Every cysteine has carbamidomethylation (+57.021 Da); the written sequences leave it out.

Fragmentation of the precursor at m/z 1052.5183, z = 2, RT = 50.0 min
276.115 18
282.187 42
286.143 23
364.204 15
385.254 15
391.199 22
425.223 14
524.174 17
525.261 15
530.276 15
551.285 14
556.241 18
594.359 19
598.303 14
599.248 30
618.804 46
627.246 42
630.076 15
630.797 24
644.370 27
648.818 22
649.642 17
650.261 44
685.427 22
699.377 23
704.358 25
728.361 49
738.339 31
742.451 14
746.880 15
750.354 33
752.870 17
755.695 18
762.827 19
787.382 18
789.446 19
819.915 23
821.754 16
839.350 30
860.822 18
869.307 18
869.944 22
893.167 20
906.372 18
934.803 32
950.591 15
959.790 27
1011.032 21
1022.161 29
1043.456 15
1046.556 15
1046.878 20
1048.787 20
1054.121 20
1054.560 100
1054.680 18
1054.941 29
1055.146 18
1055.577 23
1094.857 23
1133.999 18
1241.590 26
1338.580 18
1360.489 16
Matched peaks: 644.37: y6 | 750.35: y15^2 | 391.20: b4
Top hit: SFGVTIHSTGGETADVGDVVR
Confidence in the match: 60%
Other candidates: none found
Precursor neutral mass: 2103.022 Da

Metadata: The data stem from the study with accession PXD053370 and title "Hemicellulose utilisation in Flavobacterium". The specimen is from Flavobacterium sp. F52. Whole-cell proteomics of Flavobacterium strains grown on xyloglucan versus glucose as sole carbon source to identify the machinery for xyloglucan utilisation. Triplicate cultures were compared by label-free quantification, revealing an induced polysaccharide utilisation locus (XyGUL). The sample: strain: DSM2064 (UW101); material: whole cells; medium: minimal A medium with glucose. Proteins were subjected to digestion with trypsin. MS/MS acquired on Orbitrap Fusion.